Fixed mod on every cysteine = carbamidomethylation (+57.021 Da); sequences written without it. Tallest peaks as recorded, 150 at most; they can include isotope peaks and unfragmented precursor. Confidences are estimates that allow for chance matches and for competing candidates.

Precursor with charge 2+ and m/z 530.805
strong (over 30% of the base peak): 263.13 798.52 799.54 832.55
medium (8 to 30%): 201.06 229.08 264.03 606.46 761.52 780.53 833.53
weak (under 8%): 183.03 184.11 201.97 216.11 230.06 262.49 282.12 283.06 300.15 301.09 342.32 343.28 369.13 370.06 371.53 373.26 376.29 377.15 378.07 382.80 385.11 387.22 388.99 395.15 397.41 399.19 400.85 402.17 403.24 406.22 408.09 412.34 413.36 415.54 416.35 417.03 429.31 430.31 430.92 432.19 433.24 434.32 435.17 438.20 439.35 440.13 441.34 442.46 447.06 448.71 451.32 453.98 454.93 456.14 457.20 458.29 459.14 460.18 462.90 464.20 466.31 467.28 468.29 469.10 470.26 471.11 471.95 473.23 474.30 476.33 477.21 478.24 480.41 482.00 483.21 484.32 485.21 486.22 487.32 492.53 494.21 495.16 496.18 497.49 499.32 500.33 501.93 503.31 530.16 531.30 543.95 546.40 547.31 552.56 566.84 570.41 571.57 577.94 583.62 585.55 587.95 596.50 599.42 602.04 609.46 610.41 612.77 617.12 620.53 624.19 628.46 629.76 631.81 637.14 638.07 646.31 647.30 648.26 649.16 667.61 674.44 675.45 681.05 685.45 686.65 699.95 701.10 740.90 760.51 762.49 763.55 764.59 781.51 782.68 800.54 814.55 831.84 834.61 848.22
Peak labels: y2 263.13, y3 376.29, y5 546.40, y6 674.44, y7 761.52, y8 832.55, y8++ 417.03, b2 229.08, b3 300.15, b4 387.22, b6 628.46, b7 685.45, b8 798.52, y8-H2O 814.55, b8-H2O 780.53, a2 201.06, y3 M+1 377.15, y5 M+1 547.31, y6 M+1 675.45, y7 M+1 762.49, b8 M+1 799.54, y8 M+1 833.53
Proposed peptides:
1) DLASKIGIPF - 99%
Mods: none
Chemical formula: C50H81N11O14
Intensity explained: 70%
Backbone bonds with an ion: 7 of 9
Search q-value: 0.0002
Source protein: Saccharopine dehydrogenase [NAD(+), L-lysine-forming] (lys3, Q09694)
Protein positions: 211-220
Organism: Schizosaccharomyces pombe

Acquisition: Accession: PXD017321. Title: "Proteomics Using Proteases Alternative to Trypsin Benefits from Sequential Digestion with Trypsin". Material from Schizosaccharomyces pombe OY26 was analysed. Sample details: strain: oy26; material: whole cell lysate; extract: in-gel digest with AspN. For digestion, Asp-N was used. Spectra were acquired by CID fragmentation; the instrument was LTQ Orbitrap Elite. MS2 resolution: low (0.5 m/z tolerance).